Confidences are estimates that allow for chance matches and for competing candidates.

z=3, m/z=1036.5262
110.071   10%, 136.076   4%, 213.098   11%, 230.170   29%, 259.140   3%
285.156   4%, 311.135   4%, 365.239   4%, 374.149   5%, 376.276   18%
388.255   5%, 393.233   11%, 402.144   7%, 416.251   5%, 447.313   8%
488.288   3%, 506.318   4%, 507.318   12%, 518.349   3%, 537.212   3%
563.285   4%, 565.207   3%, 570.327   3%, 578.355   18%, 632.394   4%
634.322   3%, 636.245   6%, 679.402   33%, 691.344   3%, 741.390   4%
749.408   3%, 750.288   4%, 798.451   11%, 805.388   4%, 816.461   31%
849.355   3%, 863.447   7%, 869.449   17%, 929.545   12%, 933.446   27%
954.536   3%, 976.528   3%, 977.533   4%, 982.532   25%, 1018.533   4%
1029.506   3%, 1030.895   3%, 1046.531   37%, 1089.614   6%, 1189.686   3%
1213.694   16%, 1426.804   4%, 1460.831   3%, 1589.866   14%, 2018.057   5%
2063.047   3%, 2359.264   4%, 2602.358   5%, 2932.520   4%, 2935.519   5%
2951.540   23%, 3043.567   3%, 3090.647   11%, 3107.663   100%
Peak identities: 376.276 -> y1; 507.318 -> y2; 578.355 -> y3; 679.402 -> y4; 816.461 -> y5; 929.545 -> y6; 1213.694 -> y9; 1426.804 -> y11; 416.251 -> b1; 563.285 -> b2; 634.322 -> b3; 691.344 -> b4; 805.388 -> b5; 933.446 -> b6; 1046.531 -> b7; 798.451 -> y5-H2O; 570.327 -> y8-NH3²⁺; 741.390 -> b5-CH4SO; 869.449 -> b6-CH4SO; 982.532 -> b7-CH4SO; 1029.506 -> b7-NH3; 388.255 -> a1; 1018.533 -> a7; 285.156 -> int ANV; 402.144 -> int PSGC[+57.0215]; 565.207 -> int PSGC[+57.0215]Y; 636.245 -> int PSGC[+57.0215]YA; 110.071 -> H immonium; 136.076 -> Y immonium; 230.170 -> tag ion
Putative peptide: [+229.1629]-WM[+15.9949]AGNQLPSGC[+57.0215]YANVGNLLHTAMK[+229.1629]
Est. probability: 99%
Calculated monoisotopic mass: 3106.5556 Da
Mass error: +0.4 ppm
Matched intensity: 56%
Bond coverage: 15 of 23
From protein: Alpha-2-macroglobulin-like protein 1 (A2ML1, A8K2U0)
Position in protein: 1065-1088
Species: Homo sapiens
Order not fixed by the main ion series: P8-A13, N14-V15, G16-L18

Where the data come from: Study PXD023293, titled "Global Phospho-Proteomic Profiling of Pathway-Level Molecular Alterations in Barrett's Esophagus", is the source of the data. The biological material was derived from Homo sapiens. Recorded for this sample: material: esophageal biopsy; multiplexed: Barrett's esophagus, paired adjacent normal and non-Barrett's control biopsies. Cleavage enzyme: trypsin. Mass spectrometer: Q Exactive HF-X. Peaks come from MaxQuant's processed lists, in which most multiply charged fragments are given as 1+.